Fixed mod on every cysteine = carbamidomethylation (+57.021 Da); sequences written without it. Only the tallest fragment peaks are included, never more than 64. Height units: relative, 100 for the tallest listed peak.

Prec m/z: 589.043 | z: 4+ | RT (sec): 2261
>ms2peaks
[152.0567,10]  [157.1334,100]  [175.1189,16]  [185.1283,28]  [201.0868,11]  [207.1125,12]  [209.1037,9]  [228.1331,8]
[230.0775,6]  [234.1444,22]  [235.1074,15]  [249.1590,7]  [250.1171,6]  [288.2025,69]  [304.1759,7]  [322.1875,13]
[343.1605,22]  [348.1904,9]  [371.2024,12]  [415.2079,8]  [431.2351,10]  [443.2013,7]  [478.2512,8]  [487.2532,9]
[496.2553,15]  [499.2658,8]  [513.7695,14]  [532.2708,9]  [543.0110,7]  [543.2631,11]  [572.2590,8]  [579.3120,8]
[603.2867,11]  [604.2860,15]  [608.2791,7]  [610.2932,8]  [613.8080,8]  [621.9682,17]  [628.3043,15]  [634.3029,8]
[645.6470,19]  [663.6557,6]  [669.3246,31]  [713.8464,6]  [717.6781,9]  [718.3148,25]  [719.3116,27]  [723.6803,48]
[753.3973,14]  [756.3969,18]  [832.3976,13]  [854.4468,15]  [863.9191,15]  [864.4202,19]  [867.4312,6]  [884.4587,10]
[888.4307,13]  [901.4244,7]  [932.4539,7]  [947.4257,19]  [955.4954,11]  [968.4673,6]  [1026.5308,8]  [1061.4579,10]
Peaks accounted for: 234.1444 [y2], 371.2024 [y3], 499.2658 [y4], 628.3043 [y5], 756.3969 [y6], 884.4587 [y7], 955.4954 [y8], 478.2512 [y8²⁺], 1026.5308 [y9], 513.7695 [y9²⁺], 613.8080 [y11²⁺], 713.8464 [y13²⁺], 863.9191 [y16²⁺], 932.4539 [y17²⁺], 621.9682 [y17³⁺], 645.6470 [y18³⁺], 669.3246 [y19³⁺], 723.6803 [y20³⁺], 543.0110 [y20⁴⁺], 185.1283 [b2], 348.1904 [b3], 610.2932 [y5-H2O], 867.4312 [y7-NH3], 157.1334 [a2], 201.0868 [internal-AE], 207.1125 [internal-YA-CO], 209.1037 [internal-AH], 235.1074 [internal-YA], 343.1605 [internal-AEAA], 443.2013 [internal-YAAH], 543.2631 [y20⁴⁺ 13C], 864.4202 [y16²⁺ 13C]
Candidate peptides: {"ALYAAHGDKAEAEAAQKEQHSK": "very high"}
Modified residues: none; Matched intensity: 57%; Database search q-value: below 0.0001; Protein's organism: Ruegeria pomeroyi; Measured neutral mass: 2352.143 Da; Stretches of unproven order: A1-L2, G7-K9, A10-E11, A12-E13, S21-K22
Looks chimeric with: ALHTGHGVDIR/2 at m/z 588.32, with 175.1189 [y1], 288.2025 [y2], 322.1875 [b3], 753.3973 [y7], 854.4468 [y8], 888.4307 [b9]

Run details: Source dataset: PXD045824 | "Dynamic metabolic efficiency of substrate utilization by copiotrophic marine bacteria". Organisms in this study: Alteromonas macleodii and Ruegeria pomeroyi DSS-3. The protease used was trypsin. The instrument in this experiment was Orbitrap Fusion.